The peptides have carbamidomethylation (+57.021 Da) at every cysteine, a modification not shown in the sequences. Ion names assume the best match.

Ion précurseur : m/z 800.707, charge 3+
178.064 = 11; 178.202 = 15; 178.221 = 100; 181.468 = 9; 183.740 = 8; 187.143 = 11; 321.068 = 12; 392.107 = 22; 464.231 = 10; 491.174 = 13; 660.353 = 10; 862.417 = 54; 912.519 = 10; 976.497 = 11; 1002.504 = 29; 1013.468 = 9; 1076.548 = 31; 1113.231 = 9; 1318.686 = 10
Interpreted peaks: b2 at 321.07 | b3 at 392.11 | y3 at 464.23 | b4 at 491.17 | y7 at 862.42 | y9 at 1076.55 | y10 at 1318.69
Candidate: CCAVYEEAVK(gg)TLPTEAMWK (90%)
Formula: C104H162N26O33S3; Intensity explained: 40%; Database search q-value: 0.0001; From protein: U3 small nucleolar RNA-associated protein 6 homolog (UTP6, Q9NYH9); Location: 309-327; Taxon: Homo sapiens; Residues whose order the peaks leave open: Y5-V9, T11-L12, P13-A16, M17-K19

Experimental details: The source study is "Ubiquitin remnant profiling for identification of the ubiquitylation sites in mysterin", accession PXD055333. The sample is from Homo sapiens. Sample details: strain: HEK293T; material: cells; genotype: mysterin RING finger and RZ finger mutant (H4014N/H4509A) overexpression; extract: K-ε-GG ubiquitin remnant peptide enrichment. The protease here was trypsin. The measurements used Orbitrap Fusion Lumos as the mass spectrometer and HCD for fragmentation.